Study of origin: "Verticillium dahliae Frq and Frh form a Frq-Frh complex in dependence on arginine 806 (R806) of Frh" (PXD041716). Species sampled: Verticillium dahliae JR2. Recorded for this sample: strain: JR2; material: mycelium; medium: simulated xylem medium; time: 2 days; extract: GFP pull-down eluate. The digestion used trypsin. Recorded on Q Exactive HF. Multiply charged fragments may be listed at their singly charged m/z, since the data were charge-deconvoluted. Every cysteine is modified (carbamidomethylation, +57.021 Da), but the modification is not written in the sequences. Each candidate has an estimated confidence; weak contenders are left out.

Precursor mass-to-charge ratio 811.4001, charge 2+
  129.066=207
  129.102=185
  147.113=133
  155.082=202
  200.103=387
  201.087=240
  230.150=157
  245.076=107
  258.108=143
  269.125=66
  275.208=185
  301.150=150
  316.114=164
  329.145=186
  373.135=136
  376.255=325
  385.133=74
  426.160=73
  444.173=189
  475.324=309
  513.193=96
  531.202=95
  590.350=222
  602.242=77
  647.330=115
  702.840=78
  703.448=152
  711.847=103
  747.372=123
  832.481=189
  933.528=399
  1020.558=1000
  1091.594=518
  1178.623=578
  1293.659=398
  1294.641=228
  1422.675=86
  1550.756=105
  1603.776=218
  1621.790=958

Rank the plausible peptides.
AGAEDSASTELDVTKK
Match probability: 0.99

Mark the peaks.
y1	147.113
y2	275.208
y3	376.255
y4	475.324
y5	590.350
y7	832.481
y8	933.528
y9	1020.558
y10	1091.594
y11	1178.623
y12	1293.659
y12(2+)	647.330
y13(2+)	711.847
y14(2+)	747.372
y15	1550.756
b2	129.066
b3	200.103
b4	329.145
b5	444.173
b6	531.202
b7	602.242
y1-18	129.102
y13-18(2+)	702.840
b5-18	426.160
b6-18	513.193
a4	301.150
prec	1621.790
int AE	201.087
int TK	230.150
int ED	245.076
int GAE	258.108
int AED	316.114
int GAED	373.135

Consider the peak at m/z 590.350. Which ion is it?
The signal at m/z 590.350 corresponds to y5, namely the last 5 residues (DVTKK), charge 1+.

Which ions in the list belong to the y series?
y1, y2, y3, y4, y5, y7, y8, y9, y10, y11, y12, y13, y14 and y15.

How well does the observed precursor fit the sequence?
Against the calculated m/z of 811.3994, the error is +0.9 ppm.